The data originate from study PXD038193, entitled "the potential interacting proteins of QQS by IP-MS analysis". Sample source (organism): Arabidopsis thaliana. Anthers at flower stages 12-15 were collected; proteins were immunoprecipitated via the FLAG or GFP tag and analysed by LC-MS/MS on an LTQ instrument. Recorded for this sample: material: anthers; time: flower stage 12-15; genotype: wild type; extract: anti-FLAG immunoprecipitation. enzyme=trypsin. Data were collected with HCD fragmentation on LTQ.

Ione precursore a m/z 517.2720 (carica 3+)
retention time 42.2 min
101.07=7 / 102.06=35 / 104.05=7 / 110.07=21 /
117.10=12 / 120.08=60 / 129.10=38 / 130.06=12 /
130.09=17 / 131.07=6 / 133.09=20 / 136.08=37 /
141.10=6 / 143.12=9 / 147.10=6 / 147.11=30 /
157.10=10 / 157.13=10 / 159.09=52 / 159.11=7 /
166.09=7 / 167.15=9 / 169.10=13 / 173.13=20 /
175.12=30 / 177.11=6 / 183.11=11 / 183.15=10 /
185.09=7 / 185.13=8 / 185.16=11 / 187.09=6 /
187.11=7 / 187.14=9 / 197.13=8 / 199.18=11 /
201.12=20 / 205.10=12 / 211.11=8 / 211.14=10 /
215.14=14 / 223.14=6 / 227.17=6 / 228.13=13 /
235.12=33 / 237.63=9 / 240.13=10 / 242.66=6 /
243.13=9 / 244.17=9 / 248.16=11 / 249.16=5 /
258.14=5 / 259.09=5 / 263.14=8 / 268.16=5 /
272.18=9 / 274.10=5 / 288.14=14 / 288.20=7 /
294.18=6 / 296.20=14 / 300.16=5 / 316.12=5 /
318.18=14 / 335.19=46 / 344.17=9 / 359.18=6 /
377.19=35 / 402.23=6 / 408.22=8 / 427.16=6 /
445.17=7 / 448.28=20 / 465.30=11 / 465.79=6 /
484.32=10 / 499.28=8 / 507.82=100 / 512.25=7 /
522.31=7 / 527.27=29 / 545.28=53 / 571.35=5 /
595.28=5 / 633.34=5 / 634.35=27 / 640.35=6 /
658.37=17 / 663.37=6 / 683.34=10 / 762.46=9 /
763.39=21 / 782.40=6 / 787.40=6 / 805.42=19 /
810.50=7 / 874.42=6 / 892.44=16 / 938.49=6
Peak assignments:
  147.11 y1
  248.16 y2
  335.19 y3
  448.28 y4
  634.35 y5
  763.39 y6
  892.44 y7
  235.12 b2
  377.19 b4
  237.63 b5^2+
  545.28 b6
  658.37 b7
  787.40 b8
  129.10 y1-18
  130.09 y1-17
  874.42 y7-18
  288.14 b3-18
  359.18 b4-18
  527.27 b6-18
  640.35 b7-18
  240.13 PAA internal
  408.22 PAAPA internal
  445.17 EEW internal
  102.06 imm(E)
  110.07 imm(H)
  159.09 imm(W)
Candidate: HPAAPALEEWISTK, 99%
Mods: none; Monoisotopic mass: 1548.7936 Da; Explained intensity: 41%; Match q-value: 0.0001; Stretches of unproven order: H1-P2